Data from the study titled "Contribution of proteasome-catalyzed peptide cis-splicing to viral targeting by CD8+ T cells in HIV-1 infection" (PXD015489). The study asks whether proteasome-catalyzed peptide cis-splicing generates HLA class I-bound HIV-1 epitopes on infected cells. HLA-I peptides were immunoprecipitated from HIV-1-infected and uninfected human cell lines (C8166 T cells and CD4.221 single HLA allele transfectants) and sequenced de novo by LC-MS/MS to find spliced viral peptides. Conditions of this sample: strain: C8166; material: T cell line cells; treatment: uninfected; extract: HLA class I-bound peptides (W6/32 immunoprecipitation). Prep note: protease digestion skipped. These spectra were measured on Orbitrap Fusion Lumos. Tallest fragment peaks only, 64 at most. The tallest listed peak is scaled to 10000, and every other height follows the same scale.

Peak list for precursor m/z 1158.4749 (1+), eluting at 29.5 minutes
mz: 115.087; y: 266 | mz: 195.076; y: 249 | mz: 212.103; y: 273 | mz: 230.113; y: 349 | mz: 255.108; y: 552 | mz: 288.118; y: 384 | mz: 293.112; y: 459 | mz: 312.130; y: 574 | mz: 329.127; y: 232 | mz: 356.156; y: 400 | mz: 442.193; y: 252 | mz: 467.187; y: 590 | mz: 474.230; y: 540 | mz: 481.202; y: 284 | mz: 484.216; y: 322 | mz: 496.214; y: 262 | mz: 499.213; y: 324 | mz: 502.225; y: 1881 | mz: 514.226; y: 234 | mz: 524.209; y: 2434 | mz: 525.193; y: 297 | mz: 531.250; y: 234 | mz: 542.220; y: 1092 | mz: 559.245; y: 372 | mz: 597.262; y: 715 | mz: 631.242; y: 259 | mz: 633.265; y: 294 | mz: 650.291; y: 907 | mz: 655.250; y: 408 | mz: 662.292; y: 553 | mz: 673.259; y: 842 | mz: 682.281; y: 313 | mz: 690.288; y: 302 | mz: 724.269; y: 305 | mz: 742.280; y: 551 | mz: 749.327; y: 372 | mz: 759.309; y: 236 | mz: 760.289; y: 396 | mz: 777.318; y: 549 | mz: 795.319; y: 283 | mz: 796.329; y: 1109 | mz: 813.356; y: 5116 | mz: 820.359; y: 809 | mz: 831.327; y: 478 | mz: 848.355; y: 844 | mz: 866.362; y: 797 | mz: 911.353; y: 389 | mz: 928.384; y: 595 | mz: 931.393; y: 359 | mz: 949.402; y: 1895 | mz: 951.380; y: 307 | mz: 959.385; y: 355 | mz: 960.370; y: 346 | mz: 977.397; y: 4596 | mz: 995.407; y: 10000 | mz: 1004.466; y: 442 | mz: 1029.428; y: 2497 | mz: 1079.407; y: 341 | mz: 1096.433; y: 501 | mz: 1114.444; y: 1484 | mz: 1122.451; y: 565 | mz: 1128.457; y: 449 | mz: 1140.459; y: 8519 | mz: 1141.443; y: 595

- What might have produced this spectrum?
  ETDRGMSAEY
Probability: 0.99
Alternatives: nothing close

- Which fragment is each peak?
  288.118: internal-SAE | 293.112: y2-H2O | 474.230: a4 | 502.225: b4 | 531.250: a5 | 542.220: b5-NH3 | 559.245: b5 | 662.292: a6 | 673.259: b6-NH3 | 690.288: b6 | 749.327: a7 | 759.309: b7-H2O | 760.289: b7-NH3 | 777.318: b7 | 796.329: y7-NH3 | 813.356: y7 | 820.359: a8 | 831.327: b8-NH3 | 848.355: b8 | 911.353: y8-NH3 | 928.384: y8 | 949.402: a9 | 959.385: b9-H2O | 960.370: b9-NH3 | 977.397: b9 | 1029.428: y9 | 1140.459: precursor-H2O | 1141.443: precursor-NH3